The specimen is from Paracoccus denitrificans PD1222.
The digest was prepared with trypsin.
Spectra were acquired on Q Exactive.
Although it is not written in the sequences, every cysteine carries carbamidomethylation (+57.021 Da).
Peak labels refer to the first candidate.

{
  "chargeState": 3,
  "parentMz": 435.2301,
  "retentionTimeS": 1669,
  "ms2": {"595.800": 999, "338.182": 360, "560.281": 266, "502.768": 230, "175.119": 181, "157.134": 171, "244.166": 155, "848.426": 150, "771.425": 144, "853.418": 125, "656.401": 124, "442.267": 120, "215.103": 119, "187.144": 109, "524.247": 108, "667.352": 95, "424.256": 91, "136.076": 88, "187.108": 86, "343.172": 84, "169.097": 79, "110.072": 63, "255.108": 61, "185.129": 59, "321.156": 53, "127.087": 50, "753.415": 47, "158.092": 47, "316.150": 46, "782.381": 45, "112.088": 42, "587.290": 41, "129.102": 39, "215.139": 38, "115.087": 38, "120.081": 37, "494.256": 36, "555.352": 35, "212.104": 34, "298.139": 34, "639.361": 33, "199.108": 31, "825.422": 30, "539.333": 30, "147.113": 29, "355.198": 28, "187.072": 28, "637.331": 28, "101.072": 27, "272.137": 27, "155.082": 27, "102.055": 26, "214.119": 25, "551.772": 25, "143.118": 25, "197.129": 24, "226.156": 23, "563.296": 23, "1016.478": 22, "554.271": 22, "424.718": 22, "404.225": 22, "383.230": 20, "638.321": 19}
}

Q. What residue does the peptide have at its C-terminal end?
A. R, that is, arginine.

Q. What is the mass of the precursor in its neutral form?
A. By the relation M = (m/z − 1.00728) × 3, M is 1302.668 Da.

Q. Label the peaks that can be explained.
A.
102.055  E immonium
112.088  R-NH3 immonium
136.076  Y immonium
157.134  a2+
158.092  y1-NH3+
175.119  y1+
185.129  b2+
187.072  AD internal
212.104  PN internal
272.137  DR internal
321.156  y2-NH3+
338.182  y2+
343.172  ADR internal
424.718  y7++
494.256  y8-NH3++
502.768  y8++
524.247  y4+
551.772  y9-NH3++
560.281  y9++
587.290  y10-NH3++
595.800  y10++
637.331  y5+
639.361  a6+
667.352  b6+
848.426  y7+

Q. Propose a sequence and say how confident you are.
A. IADRPNIGEYR
How sure: almost certain, 99%

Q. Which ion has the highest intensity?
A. The identity of the m/z 595.800 peak is y10++: the last 10 residues (ADRPNIGEYR), charge 2+.

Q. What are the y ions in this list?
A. y1, y2, y4, y5, y7, y8, y9 and y10.

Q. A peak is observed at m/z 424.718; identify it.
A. The ion at m/z 424.718 is y7++, corresponding to the last 7 residues (PNIGEYR), charge 2+.